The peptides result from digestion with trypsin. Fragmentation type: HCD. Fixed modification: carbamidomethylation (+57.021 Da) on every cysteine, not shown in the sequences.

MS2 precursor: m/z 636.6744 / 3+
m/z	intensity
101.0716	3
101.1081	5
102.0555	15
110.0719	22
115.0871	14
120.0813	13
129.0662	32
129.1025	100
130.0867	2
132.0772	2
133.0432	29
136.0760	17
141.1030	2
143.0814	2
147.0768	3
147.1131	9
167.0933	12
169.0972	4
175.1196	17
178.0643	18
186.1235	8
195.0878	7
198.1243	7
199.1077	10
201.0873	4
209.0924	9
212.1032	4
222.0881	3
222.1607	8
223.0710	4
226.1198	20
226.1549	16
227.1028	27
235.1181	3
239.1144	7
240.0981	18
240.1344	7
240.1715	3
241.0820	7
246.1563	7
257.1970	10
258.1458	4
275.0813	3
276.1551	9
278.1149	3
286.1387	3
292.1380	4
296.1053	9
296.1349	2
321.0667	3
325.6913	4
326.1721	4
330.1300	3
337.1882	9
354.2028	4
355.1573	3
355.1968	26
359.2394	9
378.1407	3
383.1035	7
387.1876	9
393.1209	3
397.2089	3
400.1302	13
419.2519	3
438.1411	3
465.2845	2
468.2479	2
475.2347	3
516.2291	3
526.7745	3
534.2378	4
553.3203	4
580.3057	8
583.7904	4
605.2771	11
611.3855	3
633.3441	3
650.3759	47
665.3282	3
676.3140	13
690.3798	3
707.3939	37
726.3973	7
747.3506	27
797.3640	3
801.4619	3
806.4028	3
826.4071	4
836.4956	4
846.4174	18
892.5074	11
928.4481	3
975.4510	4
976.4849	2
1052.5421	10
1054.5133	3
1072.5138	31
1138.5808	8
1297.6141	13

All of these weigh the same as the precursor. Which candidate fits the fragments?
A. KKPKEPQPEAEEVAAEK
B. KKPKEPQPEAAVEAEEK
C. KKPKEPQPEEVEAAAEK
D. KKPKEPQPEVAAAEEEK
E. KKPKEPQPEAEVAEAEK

D (KKPKEPQPEVAAAEEEK). b and y ion matches: 11 for A, 12 for B, 11 for C, 15 for D and 11 for E.

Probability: 0.99
Fragment assignments: [(147.1131, "y(1)"), (276.1551, "y(2)"), (534.2378, "y(4)"), (605.2771, "y(5)"), (676.3140, "y(6)"), (747.3506, "y(7)"), (846.4174, "y(8)"), (975.4510, "y(9)"), (1072.5138, "y(10)"), (1297.6141, "y(12)"), (826.4071, "y(15)^2"), (257.1970, "b(2)"), (129.1025, "b(2)^2"), (611.3855, "b(5)"), (836.4956, "b(7)"), (130.0867, "y(1)-NH3"), (258.1458, "y(2)-H2O"), (387.1876, "y(3)-H2O"), (516.2291, "y(4)-H2O"), (1054.5133, "y(10)-H2O"), (240.1715, "b(2)-NH3"), (101.1081, "a(1)"), (326.1721, "int. PEV"), (330.1300, "int. AEE"), (337.1882, "int. PKE-H2O"), (355.1968, "int. PKE"), (397.2089, "int. PEVA"), (468.2479, "int. PEVAA"), (580.3057, "int. PKEPQ"), (101.0716, "imm(Q)"), (102.0555, "imm(E)")]